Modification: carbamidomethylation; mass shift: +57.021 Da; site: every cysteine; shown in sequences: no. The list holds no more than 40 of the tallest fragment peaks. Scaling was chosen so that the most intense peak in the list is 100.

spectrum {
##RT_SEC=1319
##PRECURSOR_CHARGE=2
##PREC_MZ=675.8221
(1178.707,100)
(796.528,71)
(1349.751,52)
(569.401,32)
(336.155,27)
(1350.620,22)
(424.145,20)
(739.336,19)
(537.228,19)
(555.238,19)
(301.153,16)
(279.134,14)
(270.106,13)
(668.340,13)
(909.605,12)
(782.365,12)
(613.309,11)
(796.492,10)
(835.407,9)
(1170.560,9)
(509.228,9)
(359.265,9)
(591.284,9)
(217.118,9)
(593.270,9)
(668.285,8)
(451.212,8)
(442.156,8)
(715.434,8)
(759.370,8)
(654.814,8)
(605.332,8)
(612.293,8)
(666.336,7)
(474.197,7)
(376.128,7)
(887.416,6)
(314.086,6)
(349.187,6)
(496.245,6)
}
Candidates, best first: {"ATQYQFLYGPY": "99%"}
Modified residues: none
Error: +0.3 ppm
Backbone bonds with an ion: 6 of 10
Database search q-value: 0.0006
Protein match: Glycoside hydrolase family 31 (Amuc_1008, B2UQU9)
Residues: 599-609
Precursor neutral mass: 1349.630 Da
Assignments: 279.134: y2, 336.155: y3, 612.293: y5, 759.370: y6, 887.416: y7, 301.153: b3, 739.336: b6, 835.407: b7-NH3

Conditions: The sample is from Akkermansia muciniphila ATCC BAA-835. Conditions of this sample: strain: ATCC BAA-835; treatment: monoculture; medium: BHI base medium; material: cell pellet; time: 24 h. Peptides were produced with trypsin as the protease. Analysis was carried out on timsTOF Pro.